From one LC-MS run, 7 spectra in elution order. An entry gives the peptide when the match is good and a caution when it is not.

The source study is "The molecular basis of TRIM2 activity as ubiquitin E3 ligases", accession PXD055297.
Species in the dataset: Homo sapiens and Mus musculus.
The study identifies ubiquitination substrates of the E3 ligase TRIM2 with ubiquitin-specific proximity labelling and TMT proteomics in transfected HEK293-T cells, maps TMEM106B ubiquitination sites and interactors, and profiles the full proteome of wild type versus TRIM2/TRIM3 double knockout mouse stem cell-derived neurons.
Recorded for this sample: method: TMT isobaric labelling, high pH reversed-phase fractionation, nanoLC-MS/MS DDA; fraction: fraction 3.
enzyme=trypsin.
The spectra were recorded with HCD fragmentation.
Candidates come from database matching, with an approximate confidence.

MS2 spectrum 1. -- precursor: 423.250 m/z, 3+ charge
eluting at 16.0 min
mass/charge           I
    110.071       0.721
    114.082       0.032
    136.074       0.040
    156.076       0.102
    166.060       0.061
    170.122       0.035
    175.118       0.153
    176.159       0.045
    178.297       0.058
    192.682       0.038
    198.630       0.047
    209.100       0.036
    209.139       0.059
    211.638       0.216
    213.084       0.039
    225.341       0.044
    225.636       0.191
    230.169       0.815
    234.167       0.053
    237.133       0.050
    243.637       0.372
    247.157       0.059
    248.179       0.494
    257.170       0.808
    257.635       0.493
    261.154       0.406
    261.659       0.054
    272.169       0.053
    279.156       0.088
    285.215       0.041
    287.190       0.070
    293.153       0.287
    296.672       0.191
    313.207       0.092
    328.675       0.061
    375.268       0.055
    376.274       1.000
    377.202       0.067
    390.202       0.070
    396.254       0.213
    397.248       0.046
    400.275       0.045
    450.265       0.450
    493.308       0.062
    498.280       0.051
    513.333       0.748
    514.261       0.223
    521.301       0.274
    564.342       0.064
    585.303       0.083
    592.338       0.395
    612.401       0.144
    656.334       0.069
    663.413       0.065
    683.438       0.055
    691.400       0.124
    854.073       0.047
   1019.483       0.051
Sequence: (tmt)-M(ox)HAAVHK(tmt)
Assignment confidence: 0.99
Other possibilities: -
Molecular formula: C50[13C]8H96N14[15N]2O13S
Peak labels: 376.274 y1 | 230.169 intact tag | 257.170 y2^2 | 513.333 y2 | 110.071 immonium H | 257.635 b2^2 | 450.265 b2-CH4SO | 592.338 b4-CH4SO | 293.153 b3^2 | 521.301 b3-CH4SO | 514.261 b2 | 612.401 y3 | 585.303 b3 | 656.334 b4 | 377.202 b1 | 328.675 b4^2 | 209.139 int. VH-CO | 683.438 y4 | 237.133 int. VH | 209.100 int. HA

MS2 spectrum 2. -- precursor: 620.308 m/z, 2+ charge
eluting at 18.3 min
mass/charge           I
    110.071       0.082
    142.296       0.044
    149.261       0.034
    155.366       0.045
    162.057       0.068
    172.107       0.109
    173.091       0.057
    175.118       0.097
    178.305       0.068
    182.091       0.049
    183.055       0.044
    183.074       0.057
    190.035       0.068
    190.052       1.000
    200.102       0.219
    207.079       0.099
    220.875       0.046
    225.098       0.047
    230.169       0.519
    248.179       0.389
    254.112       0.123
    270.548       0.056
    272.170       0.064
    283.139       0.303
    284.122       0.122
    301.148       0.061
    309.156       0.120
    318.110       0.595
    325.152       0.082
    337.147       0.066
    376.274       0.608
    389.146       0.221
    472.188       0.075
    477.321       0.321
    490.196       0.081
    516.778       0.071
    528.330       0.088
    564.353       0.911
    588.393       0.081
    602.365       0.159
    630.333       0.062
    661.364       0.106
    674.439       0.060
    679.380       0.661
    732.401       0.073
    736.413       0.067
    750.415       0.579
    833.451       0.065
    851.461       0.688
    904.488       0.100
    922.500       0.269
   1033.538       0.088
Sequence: (ac)-M(ox)QATADSTK(tmt)
Assignment confidence: 0.99
Other possibilities: -
Molecular formula: C47[13C]4H87N12[15N]O20S
Peak labels: 190.052 b1 | 564.353 y3 | 851.461 y6 | 679.380 y4 | 376.274 y1 | 318.110 b2 | 750.415 y5 | 230.169 intact tag | 477.321 y2 | 283.139 int. QAT-H2O | 922.500 y7 | 389.146 b3 | 200.102 int. QA | 254.112 b2-CH4SO | 172.107 int. QA-CO | 661.364 y4-H2O | 904.488 y7-H2O | 1033.538 y8-NH3 | 490.196 b4 | 472.188 b4-H2O | 732.401 y5-H2O | 516.778 y8-H2O^2 | 162.057 a1 | 833.451 y6-H2O | 301.148 int. QAT | 173.091 int. AT

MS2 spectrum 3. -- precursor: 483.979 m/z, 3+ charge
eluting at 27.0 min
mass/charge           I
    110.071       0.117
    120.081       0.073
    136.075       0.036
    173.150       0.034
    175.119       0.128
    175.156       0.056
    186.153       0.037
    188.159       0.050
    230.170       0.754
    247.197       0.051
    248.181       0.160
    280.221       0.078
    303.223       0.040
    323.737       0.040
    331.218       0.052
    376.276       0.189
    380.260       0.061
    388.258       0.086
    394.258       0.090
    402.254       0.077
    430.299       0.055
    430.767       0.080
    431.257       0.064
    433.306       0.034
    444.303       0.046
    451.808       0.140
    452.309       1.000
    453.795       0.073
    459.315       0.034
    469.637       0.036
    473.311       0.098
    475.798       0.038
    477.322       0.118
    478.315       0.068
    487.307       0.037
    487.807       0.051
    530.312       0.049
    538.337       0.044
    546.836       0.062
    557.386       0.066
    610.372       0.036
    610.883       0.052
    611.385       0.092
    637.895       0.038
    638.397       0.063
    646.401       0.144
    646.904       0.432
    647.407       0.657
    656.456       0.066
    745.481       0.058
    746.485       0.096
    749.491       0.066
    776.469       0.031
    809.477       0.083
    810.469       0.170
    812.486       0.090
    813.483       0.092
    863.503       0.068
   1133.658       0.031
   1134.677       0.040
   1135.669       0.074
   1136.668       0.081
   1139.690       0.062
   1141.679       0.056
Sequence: (tmt)-K(tmt)SEGITK(tmt)
Assignment confidence: 0.60
Other possibilities: (tmt)-K(tmt)SEGLTK(tmt) (confidence 0.30)
Peak labels, assuming the first: 230.170 intact tag | 376.276 y1 | 477.322 y2 | 430.767 b4^2 | 402.254 b3^2 | 863.503 y6 | 487.307 b5^2 | 459.315 y2-H2O | 776.469 y5

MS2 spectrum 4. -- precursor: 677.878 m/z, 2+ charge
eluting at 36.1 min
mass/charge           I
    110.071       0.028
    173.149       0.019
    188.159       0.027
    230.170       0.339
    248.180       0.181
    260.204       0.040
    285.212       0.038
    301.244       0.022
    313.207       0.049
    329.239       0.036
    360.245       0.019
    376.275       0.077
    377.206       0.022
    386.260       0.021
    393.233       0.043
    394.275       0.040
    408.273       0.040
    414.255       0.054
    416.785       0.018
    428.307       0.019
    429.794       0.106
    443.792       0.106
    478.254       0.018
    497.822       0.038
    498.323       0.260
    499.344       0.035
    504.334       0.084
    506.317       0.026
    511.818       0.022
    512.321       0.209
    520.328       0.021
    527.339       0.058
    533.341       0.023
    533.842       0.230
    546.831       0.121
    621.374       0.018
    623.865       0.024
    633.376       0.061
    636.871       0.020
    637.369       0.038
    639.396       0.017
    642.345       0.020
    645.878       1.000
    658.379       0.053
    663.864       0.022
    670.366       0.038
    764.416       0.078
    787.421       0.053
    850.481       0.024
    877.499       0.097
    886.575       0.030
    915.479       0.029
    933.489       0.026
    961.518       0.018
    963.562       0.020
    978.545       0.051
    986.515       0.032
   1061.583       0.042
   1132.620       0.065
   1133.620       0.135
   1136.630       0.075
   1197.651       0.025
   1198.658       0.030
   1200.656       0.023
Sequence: (tmt)-M(ox)TIMEQK(tmt)
Assignment confidence: 0.90
Other possibilities: -
Molecular formula: C52[13C]8H105N11[15N]2O17S2
Peak labels: 645.878 precursor-CH4SO^2 | 230.170 intact tag | 877.499 y5 | 504.334 y2 | 764.416 y4 | 376.275 y1 | 633.376 y3 | 527.339 b3-CH4SO | 414.255 b2-CH4SO | 787.421 b5-CH4SO | 658.379 b4-CH4SO | 978.545 y6 | 915.479 b6-CH4SO | 377.206 b1 | 961.518 y6-NH3 | 478.254 b2
Probably mixed in: (tmt)-YLTQTSGK(tmt)/2 at m/z 678.40, with 506.317 b2 | 520.328 y3 | 621.374 y4 | 850.481 y6 | 963.562 y7

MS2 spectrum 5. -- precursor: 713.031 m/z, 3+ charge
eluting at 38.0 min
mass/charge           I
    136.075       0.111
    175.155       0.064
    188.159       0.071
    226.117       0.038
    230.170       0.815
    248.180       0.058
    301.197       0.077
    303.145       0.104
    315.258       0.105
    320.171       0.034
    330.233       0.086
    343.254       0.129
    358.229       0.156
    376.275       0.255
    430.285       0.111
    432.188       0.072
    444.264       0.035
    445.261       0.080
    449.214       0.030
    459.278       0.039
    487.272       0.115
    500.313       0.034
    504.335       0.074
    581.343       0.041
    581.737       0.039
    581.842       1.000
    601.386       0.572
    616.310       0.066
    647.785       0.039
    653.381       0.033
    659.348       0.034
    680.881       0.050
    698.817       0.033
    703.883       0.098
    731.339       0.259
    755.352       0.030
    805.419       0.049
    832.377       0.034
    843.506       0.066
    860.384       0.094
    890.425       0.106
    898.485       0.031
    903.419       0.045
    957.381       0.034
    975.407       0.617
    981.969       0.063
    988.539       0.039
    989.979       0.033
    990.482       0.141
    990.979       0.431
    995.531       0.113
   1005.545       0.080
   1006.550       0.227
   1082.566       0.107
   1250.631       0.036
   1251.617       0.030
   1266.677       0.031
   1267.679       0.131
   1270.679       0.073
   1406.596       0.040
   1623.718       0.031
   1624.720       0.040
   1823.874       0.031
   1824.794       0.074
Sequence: (tmt)-QEEDEDYRELPQK(tmt)
Assignment confidence: 0.99
Other possibilities: -
Molecular formula: C86[13C]8H147N21[15N]2O33
Peak labels: 581.842 y7^2 | 230.170 intact tag | 975.407 b6 | 601.386 y3 | 731.339 b4 | 376.275 y1 | 358.229 b1 | 487.272 b2 | 136.075 immonium Y | 890.425 y12^2 | 703.883 y9^2 | 860.384 b5 | 330.233 a1 | 301.197 y3^2 | 504.335 y2 | 616.310 b3 | 843.506 y5 | 1406.596 b9-NH3 | 459.278 a2 | 647.785 b8^2 | 226.117 int. PQ | 320.171 int. YR | 500.313 y6^2 | 449.214 int. YRE

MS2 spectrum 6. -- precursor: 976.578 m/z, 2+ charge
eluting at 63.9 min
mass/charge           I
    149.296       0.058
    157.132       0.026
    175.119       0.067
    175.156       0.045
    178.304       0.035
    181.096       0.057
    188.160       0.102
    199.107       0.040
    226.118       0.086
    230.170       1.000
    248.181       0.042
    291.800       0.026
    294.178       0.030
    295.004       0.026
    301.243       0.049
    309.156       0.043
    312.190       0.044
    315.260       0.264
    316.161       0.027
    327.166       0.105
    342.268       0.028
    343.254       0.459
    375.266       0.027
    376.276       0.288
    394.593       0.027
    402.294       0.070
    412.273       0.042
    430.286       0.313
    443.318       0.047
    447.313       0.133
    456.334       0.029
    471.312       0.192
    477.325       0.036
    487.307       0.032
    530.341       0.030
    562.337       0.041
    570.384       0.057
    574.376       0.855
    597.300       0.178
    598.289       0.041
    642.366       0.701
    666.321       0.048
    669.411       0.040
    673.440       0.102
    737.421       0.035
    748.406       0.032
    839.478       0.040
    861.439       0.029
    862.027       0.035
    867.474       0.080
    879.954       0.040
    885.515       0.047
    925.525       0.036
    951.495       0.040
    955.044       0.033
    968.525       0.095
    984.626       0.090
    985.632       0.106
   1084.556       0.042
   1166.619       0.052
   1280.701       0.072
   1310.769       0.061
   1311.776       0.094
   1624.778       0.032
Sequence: (tmt)-LSPDPQTPTLVPTK(tmt)
Assignment confidence: 0.99
Other possibilities: -
Molecular formula: C83[13C]8H152N18[15N]2O26
Peak labels: 230.170 intact tag | 574.376 y3 | 642.366 b4 | 343.254 b1 | 430.286 b2 | 376.276 y1 | 315.260 a1 | 985.632 y7+i | 327.166 int. PQT | 673.440 y4 | 968.525 b7 | 984.626 y7 | 226.118 int. PQ | 867.474 b6 | 402.294 a2 | 181.096 int. TP-H2O | 1166.619 b9 | 312.190 int. PTL | 309.156 int. PQT-H2O | 412.273 b2-H2O | 199.107 int. TP | 839.478 a6 | 951.495 b7-NH3 | 477.325 y2

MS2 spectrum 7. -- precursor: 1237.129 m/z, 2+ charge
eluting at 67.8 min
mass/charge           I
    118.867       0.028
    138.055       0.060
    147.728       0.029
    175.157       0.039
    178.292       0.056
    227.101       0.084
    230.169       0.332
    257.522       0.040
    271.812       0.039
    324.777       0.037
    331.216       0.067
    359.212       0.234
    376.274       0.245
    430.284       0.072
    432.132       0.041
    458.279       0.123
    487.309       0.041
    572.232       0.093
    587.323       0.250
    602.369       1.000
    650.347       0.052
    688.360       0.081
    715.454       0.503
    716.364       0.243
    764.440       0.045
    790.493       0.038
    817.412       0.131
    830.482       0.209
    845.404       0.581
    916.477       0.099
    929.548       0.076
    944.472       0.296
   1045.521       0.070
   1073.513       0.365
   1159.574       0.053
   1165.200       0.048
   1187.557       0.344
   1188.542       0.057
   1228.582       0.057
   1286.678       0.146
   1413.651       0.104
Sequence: (tmt)-EVEEEVENPEMVDLPEK(tmt)
Assignment confidence: 0.99
Other possibilities: -
Molecular formula: C101[13C]8H175N21[15N]2O39S
Peak labels: 602.369 y3 | 845.404 b5 | 715.454 y4 | 1073.513 b7 | 1187.557 b8 | 230.169 intact tag | 944.472 b6 | 587.323 b3 | 376.274 y1 | 716.364 b4 | 359.212 b1 | 830.482 y5 | 1286.678 y9 | 817.412 a5 | 458.279 b2 | 1413.651 b10 | 916.477 a6 | 572.232 int. PEMVD | 227.101 int. PE | 929.548 y6 | 430.284 a2 | 1045.521 a7 | 331.216 a1 | 487.309 y2-H2O